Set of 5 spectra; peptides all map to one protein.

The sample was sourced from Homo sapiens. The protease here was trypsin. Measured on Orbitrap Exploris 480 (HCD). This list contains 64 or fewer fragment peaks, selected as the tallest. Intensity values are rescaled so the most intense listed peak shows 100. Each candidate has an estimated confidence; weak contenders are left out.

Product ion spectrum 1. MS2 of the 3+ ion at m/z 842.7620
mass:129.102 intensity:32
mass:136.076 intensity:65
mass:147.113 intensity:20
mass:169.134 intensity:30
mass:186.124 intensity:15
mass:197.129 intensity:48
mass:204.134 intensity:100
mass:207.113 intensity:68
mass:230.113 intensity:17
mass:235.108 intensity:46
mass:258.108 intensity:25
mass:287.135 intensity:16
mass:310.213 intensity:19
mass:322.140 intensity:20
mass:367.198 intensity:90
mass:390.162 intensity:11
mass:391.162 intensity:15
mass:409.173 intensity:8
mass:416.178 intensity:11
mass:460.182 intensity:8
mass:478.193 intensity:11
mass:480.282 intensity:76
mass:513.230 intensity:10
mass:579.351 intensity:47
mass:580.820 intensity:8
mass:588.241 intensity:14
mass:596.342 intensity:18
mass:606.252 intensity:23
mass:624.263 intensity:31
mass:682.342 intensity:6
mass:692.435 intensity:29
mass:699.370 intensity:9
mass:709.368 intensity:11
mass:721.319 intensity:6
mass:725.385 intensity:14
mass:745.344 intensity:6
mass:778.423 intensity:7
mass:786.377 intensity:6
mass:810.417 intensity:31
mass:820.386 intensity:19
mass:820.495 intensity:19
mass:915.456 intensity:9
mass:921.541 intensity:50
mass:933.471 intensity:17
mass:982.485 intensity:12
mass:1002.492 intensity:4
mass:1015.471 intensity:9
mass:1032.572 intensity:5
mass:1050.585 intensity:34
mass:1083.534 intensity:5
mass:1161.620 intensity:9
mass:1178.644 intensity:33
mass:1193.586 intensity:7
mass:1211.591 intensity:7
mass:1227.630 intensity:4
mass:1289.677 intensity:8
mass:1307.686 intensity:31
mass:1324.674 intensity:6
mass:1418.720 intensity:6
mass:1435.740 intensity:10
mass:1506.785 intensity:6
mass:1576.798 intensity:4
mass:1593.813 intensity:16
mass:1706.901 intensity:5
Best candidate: AYSSSQPVISAQEQETQIVLYGK
Reliability: 99%
Fragment ions:
- y2+, 204.134
- y3+, 367.198
- y4+, 480.282
- a2+, 207.113
- immonium Y, 136.076
- y8+, 921.541
- int. PV, 197.129
- y5+, 579.351
- b2+, 235.108
- y9+, 1050.585
- y10+, 1178.644
- y1-H2O+, 129.102
- y11+, 1307.686
- b6+, 624.263
- int. PV-CO, 169.134
- y6+, 692.435
- int. QE, 258.108
- b6-H2O+, 606.252
- y1+, 147.113
- b3+, 322.140
- b8+, 820.386
- y7+, 820.495
- int. PVI, 310.213
- int. PVISAQ, 596.342
- int. TQ, 230.113
- b9+, 933.471
- int. SAQ, 287.135
- y14+, 1593.813
- b4-H2O+, 391.162
- y2-H2O+, 186.124
- b5-H2O+, 478.193
- y12-H2O++, 709.368
- int. SSSQ, 390.162
- int. SAQE, 416.178
- y12+, 1435.740
- y10-NH3+, 1161.620
- b9-H2O+, 915.456
- b4+, 409.173
- y10-H2O++, 580.820
- y11-H2O+, 1289.677
- b7+, 721.319
- y13+, 1506.785
- y12-NH3+, 1418.720
- y9-H2O+, 1032.572
- y15+, 1706.901
- b10-H2O+, 1002.492
- y14-NH3+, 1576.798

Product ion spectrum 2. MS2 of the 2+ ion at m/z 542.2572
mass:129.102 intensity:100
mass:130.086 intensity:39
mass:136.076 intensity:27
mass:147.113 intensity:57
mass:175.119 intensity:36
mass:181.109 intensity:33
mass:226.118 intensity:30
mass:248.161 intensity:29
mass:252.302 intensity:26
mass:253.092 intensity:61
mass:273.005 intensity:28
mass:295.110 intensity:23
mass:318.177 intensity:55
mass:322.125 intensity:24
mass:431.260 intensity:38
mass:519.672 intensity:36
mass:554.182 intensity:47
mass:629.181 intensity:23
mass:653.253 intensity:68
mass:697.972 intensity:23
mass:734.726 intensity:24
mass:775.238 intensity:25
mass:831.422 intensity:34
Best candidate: HDGEDVLGNK
Reliability: 99%
Fragment ions:
- y1-H2O+, 129.102
- b6+, 653.253
- b2+, 253.092
- y1+, 147.113
- y3+, 318.177
- b5+, 554.182
- y1-NH3+, 130.086
- y4+, 431.260
- y8+, 831.422

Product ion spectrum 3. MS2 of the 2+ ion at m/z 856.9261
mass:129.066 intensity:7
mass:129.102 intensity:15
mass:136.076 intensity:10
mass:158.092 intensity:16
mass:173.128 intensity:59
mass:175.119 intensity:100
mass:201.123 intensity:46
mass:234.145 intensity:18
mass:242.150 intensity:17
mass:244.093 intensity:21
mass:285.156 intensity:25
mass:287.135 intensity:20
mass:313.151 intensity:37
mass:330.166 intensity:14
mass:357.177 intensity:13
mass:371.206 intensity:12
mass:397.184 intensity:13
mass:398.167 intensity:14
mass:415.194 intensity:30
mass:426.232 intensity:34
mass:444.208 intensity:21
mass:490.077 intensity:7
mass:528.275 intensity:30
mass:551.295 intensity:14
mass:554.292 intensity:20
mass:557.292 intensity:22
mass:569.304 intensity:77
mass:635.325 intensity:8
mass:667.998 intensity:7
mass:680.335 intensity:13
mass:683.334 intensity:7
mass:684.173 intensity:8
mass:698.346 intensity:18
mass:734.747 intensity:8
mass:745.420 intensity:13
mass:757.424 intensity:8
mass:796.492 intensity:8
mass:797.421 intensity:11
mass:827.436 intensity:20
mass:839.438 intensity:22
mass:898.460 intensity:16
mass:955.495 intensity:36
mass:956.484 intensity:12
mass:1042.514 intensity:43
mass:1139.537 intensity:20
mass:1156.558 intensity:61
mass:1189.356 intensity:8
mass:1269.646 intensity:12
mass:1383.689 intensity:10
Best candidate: SLENLNSGTVEPTHSK
Reliability: 99%
Fragment ions:
- y5+, 569.304
- y11+, 1156.558
- a2+, 173.128
- b2+, 201.123
- y10+, 1042.514
- b5+, 557.292
- b4+, 444.208
- int. EN, 244.093
- y11-NH3+, 1139.537
- y6+, 698.346
- y2+, 234.145
- y8+, 898.460
- y1-H2O+, 129.102
- b3+, 330.166
- y5-H2O+, 551.295
- y6-H2O+, 680.335
- int. LEN, 357.177
- y3+, 371.206
- y12+, 1269.646
- y7+, 797.421
- y13+, 1383.689
- y12++, 635.325
- y13-H2O++, 683.334

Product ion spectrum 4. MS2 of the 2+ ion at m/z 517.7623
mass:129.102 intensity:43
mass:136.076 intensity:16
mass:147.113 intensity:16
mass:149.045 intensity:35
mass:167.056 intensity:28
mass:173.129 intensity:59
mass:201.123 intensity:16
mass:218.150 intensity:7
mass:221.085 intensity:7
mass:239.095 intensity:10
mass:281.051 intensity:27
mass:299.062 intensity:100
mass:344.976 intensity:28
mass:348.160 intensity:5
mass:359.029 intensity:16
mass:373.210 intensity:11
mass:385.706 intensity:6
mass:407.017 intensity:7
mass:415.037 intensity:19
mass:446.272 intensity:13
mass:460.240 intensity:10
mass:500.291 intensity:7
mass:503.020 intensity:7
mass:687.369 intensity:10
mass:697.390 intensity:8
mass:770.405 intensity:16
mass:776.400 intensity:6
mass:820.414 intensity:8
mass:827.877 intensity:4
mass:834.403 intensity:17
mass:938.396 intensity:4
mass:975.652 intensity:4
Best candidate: SIM[Oxidation]VQSPEK
Reliability: 99%
Fragment ions:
- a2+, 173.129
- y1-H2O+, 129.102
- y7+, 834.403
- b2+, 201.123
- y1+, 147.113
- y7-CH4SO+, 770.405
- y3+, 373.210
- y6+, 687.369
- y4+, 460.240
- b3+, 348.160

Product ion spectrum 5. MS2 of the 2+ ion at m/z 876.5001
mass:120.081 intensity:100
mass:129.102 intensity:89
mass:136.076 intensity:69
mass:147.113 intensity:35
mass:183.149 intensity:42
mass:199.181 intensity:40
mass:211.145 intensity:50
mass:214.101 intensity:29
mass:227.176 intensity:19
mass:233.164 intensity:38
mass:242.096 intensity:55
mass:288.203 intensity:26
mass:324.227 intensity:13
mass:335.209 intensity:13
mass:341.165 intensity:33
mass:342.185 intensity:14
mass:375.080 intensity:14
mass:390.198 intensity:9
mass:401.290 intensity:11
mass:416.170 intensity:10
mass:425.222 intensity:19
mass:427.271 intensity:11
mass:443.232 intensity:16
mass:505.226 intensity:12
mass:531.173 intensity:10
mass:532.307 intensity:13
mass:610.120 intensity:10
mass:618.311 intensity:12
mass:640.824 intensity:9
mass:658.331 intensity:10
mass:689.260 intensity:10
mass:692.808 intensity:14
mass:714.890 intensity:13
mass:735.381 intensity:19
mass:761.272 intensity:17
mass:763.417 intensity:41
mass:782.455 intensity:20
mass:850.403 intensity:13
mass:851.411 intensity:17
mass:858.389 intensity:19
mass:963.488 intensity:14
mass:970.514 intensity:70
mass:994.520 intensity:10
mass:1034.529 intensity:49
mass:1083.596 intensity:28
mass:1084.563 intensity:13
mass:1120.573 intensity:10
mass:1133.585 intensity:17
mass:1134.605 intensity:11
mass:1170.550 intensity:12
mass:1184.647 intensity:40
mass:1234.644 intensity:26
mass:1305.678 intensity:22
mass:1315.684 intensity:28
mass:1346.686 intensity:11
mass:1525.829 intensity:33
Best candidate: ILPLMTIGMHLSQAVK
Reliability: 99%
Fragment ions:
- y1-H2O+, 129.102
- y9+, 970.514
- y14++, 763.417
- a2+, 199.181
- y11+, 1184.647
- y1+, 147.113
- y14+, 1525.829
- y12+, 1315.684
- y10+, 1083.596
- y7+, 782.455
- b2+, 227.176
- int. PLMT, 443.232
- int. PLM, 342.185
- b3+, 324.227
- y5+, 532.307
- y13++, 714.890

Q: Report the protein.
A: Bifunctional 3'-5' exonuclease/ATP-dependent helicase WRN (WRN, Q14191).

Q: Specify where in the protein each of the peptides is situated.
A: HDGEDVLGNK (357-366), SLENLNSGTVEPTHSK (478-493), SIMVQSPEK (1128-1136), AYSSSQPVISAQEQETQIVLYGK (1137-1159), ILPLMTIGMHLSQAVK (1281-1296).

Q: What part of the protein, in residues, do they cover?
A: Out of 1432 residues, 74; that is 5%.